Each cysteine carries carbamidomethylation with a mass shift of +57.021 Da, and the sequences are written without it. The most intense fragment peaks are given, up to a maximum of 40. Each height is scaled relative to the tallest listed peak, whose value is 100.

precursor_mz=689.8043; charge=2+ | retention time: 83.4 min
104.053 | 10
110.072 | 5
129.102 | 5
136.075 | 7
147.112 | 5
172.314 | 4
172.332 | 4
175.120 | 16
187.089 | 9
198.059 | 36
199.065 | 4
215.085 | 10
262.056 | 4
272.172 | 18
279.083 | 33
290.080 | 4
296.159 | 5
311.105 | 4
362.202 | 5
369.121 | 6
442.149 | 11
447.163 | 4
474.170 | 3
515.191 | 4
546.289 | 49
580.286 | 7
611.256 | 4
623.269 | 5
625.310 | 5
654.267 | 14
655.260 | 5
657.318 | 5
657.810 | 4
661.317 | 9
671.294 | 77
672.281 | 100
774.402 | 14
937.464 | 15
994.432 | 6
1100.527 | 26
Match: MM[Oxidation]YYLDPSSQK
Reliability: more likely than not
Other possibilities: M[Oxidation]MYYLDPSSQK - less likely
The fragments leave the site open.
Protein match: N-alpha-acetyltransferase 15, NatA auxiliary subunit (NAA15, F1NVR6)
Protein positions: 770-780
Organism: Gallus gallus
Fragment ions, taking the likeliest candidate:
104.053 | 10 = immonium M
110.072 | 5 = n/a
129.102 | 5 = y1-H2O
136.075 | 7 = immonium Y
147.112 | 5 = y1
172.314 | 4 = n/a
172.332 | 4 = n/a
175.120 | 16 = n/a
187.089 | 9 = n/a
198.059 | 36 = n/a
199.065 | 4 = n/a
215.085 | 10 = b2-CH4SO
262.056 | 4 = n/a
272.172 | 18 = n/a
279.083 | 33 = b2
290.080 | 4 = n/a
296.159 | 5 = n/a
311.105 | 4 = n/a
362.202 | 5 = y3
369.121 | 6 = n/a
442.149 | 11 = b3
447.163 | 4 = n/a
474.170 | 3 = int M[Oxidation]YY
515.191 | 4 = n/a
546.289 | 49 = y5
580.286 | 7 = n/a
611.256 | 4 = n/a
623.269 | 5 = n/a
625.310 | 5 = n/a
654.267 | 14 = n/a
655.260 | 5 = n/a
657.318 | 5 = n/a
657.810 | 4 = prec-CH4SO++
661.317 | 9 = y6
671.294 | 77 = n/a
672.281 | 100 = n/a
774.402 | 14 = y7
937.464 | 15 = y8
994.432 | 6 = n/a
1100.527 | 26 = y9

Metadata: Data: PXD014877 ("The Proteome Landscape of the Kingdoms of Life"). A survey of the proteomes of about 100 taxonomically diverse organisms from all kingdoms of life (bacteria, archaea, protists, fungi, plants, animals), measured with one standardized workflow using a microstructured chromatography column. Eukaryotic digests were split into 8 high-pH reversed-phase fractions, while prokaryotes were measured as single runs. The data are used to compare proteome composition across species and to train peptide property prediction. Conditions of this sample: organism: Gallus gallus; fraction: high-pH fraction 7. Digestion enzyme: trypsin. Instrument used: Q Exactive. Fragmentation used: HCD.